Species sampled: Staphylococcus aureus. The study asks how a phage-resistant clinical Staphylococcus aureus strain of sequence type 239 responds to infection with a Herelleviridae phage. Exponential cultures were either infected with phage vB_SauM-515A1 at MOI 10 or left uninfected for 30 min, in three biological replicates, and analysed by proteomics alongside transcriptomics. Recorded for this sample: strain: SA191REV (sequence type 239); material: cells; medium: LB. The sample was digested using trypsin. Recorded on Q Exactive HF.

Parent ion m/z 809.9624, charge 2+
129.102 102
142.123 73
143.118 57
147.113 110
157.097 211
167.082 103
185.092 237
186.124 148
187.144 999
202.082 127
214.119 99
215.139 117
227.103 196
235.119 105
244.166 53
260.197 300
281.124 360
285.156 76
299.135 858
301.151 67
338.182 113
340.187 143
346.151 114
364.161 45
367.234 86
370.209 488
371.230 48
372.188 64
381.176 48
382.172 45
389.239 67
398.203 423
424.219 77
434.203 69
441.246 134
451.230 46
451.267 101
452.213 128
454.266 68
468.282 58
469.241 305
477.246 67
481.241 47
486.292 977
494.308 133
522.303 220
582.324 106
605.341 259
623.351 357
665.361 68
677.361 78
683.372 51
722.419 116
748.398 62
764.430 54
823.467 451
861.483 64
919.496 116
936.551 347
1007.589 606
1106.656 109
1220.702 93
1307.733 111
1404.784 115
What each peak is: 147.113 is y1 +K | 244.166 is y2 +P | 469.241 is b4 | 764.430 is b7 +VVP | 861.483 is b8 +P | 129.102 is y1-H2O | 451.230 is b4-H2O | 452.213 is b4-NH3 | 486.292 is b9-H2O++ | 441.246 is a4
Peptide candidates:
  KPENVVPPKKEEPK: very likely
Calculated mass: 1617.9090 Da
Error: +0.8 ppm
Backbone bonds with an ion: 5 of 13
Observed mass: 1617.910 Da
Stretches of unproven order: K1-N4, V5-P7, K9-E12